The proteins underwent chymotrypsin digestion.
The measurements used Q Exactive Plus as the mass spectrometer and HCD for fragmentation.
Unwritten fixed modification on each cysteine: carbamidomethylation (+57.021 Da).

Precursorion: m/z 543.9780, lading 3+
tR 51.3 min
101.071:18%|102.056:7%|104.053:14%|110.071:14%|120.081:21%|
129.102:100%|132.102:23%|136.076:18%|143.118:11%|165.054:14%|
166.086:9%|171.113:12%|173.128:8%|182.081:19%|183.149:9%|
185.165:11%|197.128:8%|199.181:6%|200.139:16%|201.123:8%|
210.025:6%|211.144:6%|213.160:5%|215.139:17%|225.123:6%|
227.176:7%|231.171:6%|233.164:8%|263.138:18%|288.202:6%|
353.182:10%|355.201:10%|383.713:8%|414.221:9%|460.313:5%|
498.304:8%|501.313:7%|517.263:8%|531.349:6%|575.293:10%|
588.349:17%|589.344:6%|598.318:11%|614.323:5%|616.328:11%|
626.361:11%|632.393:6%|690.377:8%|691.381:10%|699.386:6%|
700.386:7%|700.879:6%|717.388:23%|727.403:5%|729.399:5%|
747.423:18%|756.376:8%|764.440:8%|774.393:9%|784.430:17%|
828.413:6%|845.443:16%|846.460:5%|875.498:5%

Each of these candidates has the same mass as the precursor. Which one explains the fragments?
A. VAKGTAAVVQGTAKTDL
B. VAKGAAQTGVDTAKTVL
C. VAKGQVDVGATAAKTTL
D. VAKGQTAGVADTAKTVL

B. Matches among the b and y ions: 2 for A, 12 for B, 3 for C and 8 for D.

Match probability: 99%
Ions assigned:
ion	m/z
immonium Q	101.071
y1+	132.102
a2+	143.118
b2+	171.113
y2-H2O+	213.160
y2+	231.171
b8-H2O++	355.201
b9-H2O++	383.713
y4+	460.313
b6+	498.304
y5+	531.349
b7+	626.361
y6+	632.393
b15-H2O++	691.381
b15++	700.386
b8+	727.403
y7+	747.423
b9+	784.430